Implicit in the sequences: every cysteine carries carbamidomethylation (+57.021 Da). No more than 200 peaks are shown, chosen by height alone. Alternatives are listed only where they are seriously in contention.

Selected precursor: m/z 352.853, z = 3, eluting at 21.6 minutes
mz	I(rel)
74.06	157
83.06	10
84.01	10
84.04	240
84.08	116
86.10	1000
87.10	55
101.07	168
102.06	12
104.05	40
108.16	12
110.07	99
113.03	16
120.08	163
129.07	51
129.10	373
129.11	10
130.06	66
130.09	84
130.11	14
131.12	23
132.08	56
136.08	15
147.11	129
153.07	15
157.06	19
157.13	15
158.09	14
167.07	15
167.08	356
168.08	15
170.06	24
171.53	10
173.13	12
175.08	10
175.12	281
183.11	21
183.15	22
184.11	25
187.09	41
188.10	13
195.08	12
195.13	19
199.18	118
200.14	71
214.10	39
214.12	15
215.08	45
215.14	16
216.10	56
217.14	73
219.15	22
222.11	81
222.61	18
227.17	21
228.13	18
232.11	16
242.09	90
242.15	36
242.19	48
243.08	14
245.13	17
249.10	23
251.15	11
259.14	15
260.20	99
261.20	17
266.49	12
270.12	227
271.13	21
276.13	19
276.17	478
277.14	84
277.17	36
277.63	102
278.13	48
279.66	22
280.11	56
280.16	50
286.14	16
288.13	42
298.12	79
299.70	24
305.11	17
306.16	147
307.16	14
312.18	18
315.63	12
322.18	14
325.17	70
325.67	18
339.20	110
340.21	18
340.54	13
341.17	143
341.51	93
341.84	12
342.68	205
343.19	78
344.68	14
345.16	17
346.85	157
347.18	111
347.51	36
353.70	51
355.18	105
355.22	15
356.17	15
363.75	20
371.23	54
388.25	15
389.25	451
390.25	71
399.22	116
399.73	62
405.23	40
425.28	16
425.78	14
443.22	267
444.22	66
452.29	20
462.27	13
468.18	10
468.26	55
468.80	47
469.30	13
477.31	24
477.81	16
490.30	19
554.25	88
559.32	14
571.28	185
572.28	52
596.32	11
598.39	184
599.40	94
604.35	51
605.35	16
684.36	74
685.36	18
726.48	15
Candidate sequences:
* QMLLQHMR (prob. 0.99)
Mods: none
Calculated monoisotopic mass: 1055.5368 Da
Share of listed intensity explained: 41%
Backbone bonds with an ion: 6 of 7
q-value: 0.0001
Neutral mass: 1055.537 Da
Order not shown by the fragments: Q1-M2
Ions assigned: {"175.12": "y1", "306.16": "y2", "443.22": "y3", "222.11": "y3++", "571.28": "y4", "286.14": "y4++", "684.36": "y5", "342.68": "y5++", "399.22": "y6++", "266.49": "y6+++", "158.09": "y1-NH3", "554.25": "y4-NH3", "277.63": "y4-NH3++", "242.09": "b2-H2O", "243.08": "b2-NH3", "355.18": "b3-H2O", "468.26": "b4-H2O", "596.32": "b5-H2O", "101.07": "a1", "232.11": "a2", "346.85": "precursor-H2O+++", "84.04": "imm. Q-NH3", "86.10": "imm. L/I", "104.05": "imm. M", "110.07": "imm. H", "129.11": "imm. R", "87.10": "imm. L/I M+1", "222.61": "y3++ M+1", "343.19": "y5++ M+1", "347.18": "precursor-H2O+++ M+1", "399.73": "y6++ M+1", "444.22": "y3 M+1", "572.28": "y4 M+1", "685.36": "y5 M+1"}

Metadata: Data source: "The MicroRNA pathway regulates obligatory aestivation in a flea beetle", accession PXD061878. The sample originates from Psylliodes chrysocephalus. Experimental condition: material: whole body, adult females (pool of 4). Digestion protease: trypsin. Which instrument and fragmentation? Q Exactive and HCD.